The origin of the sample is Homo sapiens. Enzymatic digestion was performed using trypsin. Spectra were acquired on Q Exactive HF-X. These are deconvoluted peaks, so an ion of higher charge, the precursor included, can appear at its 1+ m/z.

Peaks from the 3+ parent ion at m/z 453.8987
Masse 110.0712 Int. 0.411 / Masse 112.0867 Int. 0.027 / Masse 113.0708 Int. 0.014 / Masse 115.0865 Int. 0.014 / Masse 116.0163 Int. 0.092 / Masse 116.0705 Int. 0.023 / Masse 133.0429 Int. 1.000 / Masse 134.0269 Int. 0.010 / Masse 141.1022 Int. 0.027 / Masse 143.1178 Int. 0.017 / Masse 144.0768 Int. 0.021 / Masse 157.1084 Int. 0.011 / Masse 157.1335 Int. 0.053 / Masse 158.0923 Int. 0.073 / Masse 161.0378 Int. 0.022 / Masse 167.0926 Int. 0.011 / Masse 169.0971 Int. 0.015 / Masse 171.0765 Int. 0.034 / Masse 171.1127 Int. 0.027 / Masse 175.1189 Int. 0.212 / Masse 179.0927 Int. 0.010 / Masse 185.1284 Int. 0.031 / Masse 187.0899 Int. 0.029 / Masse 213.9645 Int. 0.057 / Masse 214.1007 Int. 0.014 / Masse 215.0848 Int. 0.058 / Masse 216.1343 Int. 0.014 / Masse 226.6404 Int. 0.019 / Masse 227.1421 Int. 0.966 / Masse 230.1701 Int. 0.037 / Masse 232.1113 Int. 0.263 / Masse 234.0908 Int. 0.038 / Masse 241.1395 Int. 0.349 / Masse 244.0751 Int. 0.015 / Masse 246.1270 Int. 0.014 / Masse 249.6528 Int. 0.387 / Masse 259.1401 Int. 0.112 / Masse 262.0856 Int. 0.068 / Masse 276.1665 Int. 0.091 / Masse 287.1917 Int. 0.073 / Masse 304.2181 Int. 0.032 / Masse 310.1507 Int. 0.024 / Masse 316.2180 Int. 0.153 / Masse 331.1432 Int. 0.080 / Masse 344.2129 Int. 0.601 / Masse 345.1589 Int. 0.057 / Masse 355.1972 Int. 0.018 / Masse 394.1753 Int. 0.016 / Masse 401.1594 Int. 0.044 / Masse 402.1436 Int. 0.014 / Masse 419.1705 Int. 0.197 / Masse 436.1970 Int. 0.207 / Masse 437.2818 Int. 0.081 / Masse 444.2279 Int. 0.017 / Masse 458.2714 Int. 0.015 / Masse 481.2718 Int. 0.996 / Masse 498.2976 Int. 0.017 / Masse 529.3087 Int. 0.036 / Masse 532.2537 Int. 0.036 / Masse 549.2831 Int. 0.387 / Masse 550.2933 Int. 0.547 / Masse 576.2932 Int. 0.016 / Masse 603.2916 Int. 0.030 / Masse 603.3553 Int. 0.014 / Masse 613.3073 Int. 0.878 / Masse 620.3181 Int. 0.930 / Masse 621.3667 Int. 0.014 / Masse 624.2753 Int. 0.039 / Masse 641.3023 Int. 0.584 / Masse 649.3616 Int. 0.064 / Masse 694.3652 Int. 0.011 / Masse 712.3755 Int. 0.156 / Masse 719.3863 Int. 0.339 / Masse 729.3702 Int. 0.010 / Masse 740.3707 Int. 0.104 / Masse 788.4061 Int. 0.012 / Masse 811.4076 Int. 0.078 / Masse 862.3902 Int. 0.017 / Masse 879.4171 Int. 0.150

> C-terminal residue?
Arginine, written R.

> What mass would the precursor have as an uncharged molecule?
1358.674 Da, calculated as (m/z − 1.00728) × 3.

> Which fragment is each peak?
133.0429 → immonium C(cam)
481.2718 → b_3
620.3181 → y_5
613.3073 → a_4
344.2129 → b_2
641.3023 → b_4
110.0712 → immonium H
549.2831 → y_4
241.1395 → b_3^2+
719.3863 → y_6
175.1189 → y_1
436.1970 → y_3
419.1705 → y_3-NH3
712.3755 → a_5
316.2180 → a_2
879.4171 → y_7
259.1401 → y_2-NH3
740.3707 → b_5
276.1665 → y_2
331.1432 → int. C(+57.02)VA
811.4076 → b_6
158.0923 → y_1-NH3
287.1917 → b_1
262.0856 → int. C(+57.02)T
345.1589 → int. ALC(+57.02)
157.1335 → int. AL-CO
234.0908 → int. C(+57.02)T-CO
230.1701 → cleaved tag
532.2537 → y_4-NH3
185.1284 → int. AL
603.2916 → y_5-NH3
112.0867 → immonium R-NH3
171.1127 → int. VA
143.1178 → int. VA-CO
862.3902 → y_7-NH3
444.2279 → int. C(+57.02)VAL
244.0751 → int. C(+57.02)T-H2O
157.1084 → y_1-H2O

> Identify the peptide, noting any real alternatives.
1. (+229.16)-GGHC(+57.02)VALC(+57.02)TR	high

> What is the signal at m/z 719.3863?
m/z 719.3863 = y_6; the last 6 residues (VALCTR), charge 1+.

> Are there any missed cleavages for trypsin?
The peptide contains none.

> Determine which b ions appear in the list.
b1, b2, b3, b4, b5 and b6.

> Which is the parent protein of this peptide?
Bone marrow proteoglycan (PRG2, P13727), residues 194 to 203.